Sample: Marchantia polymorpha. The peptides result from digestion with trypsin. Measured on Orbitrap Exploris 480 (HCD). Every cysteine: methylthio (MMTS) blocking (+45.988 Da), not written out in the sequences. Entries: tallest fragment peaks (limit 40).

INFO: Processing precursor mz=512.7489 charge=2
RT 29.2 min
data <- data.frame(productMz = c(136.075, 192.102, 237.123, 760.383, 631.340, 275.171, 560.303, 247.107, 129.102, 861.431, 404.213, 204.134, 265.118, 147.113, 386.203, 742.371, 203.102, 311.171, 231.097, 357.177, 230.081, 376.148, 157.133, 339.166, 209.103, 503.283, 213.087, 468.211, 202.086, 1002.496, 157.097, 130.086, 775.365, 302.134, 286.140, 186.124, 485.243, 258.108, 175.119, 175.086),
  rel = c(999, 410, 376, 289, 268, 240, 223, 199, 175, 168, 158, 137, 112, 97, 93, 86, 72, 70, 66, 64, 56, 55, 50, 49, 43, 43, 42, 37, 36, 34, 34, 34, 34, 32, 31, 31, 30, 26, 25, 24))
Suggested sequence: YTEAGVEAGK (0.99)
Mass error: -3.9 ppm
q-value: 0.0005
Protein match: Uncharacterized protein (AXG93_1838s1170, A0A176WFB2)
Taxon: Marchantia polymorpha
Measured neutral mass: 1023.483 Da
Order not fixed by the main ion series: none
Fragment ions:
* 136.075 = immonium Y
* 237.123 = a2
* 760.383 = y8
* 631.340 = y7
* 275.171 = y3
* 560.303 = y6
* 247.107 = b2-H2O
* 129.102 = y1-H2O
* 861.431 = y9
* 404.213 = y4
* 204.134 = y2
* 265.118 = b2
* 147.113 = y1
* 386.203 = y4-H2O
* 742.371 = y8-H2O
* 203.102 = internal TE-CO
* 231.097 = internal TE
* 357.177 = internal EAGV
* 376.148 = b3-H2O
* 503.283 = y5
* 213.087 = internal TE-H2O
* 157.097 = internal GV
* 130.086 = y1-NH3
* 302.134 = internal TEA
* 286.140 = internal GVE
* 186.124 = y2-H2O
* 258.108 = internal EAG